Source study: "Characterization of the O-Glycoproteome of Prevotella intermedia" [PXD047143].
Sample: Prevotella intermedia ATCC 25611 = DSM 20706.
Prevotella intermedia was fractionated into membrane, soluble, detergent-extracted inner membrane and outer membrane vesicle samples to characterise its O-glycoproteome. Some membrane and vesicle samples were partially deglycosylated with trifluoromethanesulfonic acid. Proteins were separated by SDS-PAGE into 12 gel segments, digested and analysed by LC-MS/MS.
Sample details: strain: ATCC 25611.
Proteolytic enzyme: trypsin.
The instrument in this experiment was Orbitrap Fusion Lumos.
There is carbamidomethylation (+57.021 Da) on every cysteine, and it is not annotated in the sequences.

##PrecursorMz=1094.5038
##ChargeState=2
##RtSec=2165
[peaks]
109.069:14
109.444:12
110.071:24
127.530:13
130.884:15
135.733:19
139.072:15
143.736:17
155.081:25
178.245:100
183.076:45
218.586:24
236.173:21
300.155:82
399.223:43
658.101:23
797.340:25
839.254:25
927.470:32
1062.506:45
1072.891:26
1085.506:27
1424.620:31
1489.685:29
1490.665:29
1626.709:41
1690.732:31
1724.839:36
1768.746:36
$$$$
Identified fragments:
1424.620  y11
1690.732  y13 +HE
300.155  b3 +ADI
399.223  b4 +V
1062.506  p-CH4SO^2
1085.506  p-H2O^2
110.071  imm H
Proposed sequence: ADIVVHENQNNQM[Oxidation]EEVFR
Reliability: tentative, 60%
Neutral mass: 2186.993 Da